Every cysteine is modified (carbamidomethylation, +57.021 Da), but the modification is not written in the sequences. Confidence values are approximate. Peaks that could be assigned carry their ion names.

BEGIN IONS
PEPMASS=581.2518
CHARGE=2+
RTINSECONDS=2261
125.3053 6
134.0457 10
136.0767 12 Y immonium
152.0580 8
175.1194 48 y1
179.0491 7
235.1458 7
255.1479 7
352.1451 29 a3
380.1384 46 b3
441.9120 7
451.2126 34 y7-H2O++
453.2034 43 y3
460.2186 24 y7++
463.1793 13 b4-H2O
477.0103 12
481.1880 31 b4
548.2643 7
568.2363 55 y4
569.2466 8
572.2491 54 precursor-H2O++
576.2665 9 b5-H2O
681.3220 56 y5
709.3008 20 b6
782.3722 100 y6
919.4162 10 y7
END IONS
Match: (-17.03)-QMHTLDYDR, 99%
Mods: cyclisation to pyroglutamate on the N-terminus | Formula: C49H72N14O17S | Monoisotopic mass: 1160.4921 Da | Mass error: -2.6 ppm | Matched intensity: 88% | Organism: Aspergillus oryzae | Order not shown by the fragments: Q1-M2, Y7-D8

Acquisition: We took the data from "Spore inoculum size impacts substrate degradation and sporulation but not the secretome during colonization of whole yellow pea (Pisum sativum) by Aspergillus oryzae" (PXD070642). Organisms in this study: Lathyrus oleraceus and Aspergillus oryzae RIB40. Experimental condition: material: aqueous extract of colonized pea; time: 7 days; medium: whole yellow pea (solid-state fermentation). The digestion used trypsin. Instrument | Orbitrap Exploris 480.